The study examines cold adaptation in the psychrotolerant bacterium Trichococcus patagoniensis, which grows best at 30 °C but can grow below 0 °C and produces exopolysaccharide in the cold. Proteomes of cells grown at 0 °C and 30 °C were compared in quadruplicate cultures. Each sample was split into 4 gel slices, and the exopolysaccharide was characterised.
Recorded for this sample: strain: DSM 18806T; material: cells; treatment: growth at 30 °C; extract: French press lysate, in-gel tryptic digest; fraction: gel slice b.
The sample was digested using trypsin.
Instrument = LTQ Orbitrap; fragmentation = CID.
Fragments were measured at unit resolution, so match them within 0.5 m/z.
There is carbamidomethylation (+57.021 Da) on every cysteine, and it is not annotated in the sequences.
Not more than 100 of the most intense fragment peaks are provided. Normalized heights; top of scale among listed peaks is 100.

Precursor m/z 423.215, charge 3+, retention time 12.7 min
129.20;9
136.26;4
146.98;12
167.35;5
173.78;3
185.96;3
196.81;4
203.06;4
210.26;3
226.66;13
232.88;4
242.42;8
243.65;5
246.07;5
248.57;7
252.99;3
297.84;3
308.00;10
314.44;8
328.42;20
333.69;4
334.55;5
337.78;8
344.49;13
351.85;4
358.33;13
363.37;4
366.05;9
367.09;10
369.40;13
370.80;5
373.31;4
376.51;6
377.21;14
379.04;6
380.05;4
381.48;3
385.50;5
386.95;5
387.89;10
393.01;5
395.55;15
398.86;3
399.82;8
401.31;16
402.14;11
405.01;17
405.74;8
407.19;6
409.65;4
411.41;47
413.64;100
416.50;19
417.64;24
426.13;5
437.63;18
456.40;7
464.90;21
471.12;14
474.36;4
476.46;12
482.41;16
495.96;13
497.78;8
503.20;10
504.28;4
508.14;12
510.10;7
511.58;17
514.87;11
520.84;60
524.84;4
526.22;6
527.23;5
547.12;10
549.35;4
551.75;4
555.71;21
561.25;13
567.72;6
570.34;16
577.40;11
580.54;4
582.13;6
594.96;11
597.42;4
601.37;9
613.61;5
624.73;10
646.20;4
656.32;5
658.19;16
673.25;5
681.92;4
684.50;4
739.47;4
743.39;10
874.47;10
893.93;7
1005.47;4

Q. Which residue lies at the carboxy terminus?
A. It is lysine (K).

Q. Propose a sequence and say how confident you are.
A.
#1 KRVECSMMVK - strong, 95%

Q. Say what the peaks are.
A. 570.34 (y9++); 377.21 (y3); 561.25 (b9++ or y9-H2O++); 146.98 (y1); 508.14 (y4); 129.20 (y1-H2O); 246.07 (y2); 673.25 (b5)

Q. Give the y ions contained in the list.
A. y1, y2, y3, y4 and y9.

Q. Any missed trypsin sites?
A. Count: 2. Location: after K1 and R2.

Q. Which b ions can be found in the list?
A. b5.

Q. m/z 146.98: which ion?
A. The ion observed at m/z 146.98 is y1. It represents the last residue (K), charge 1+.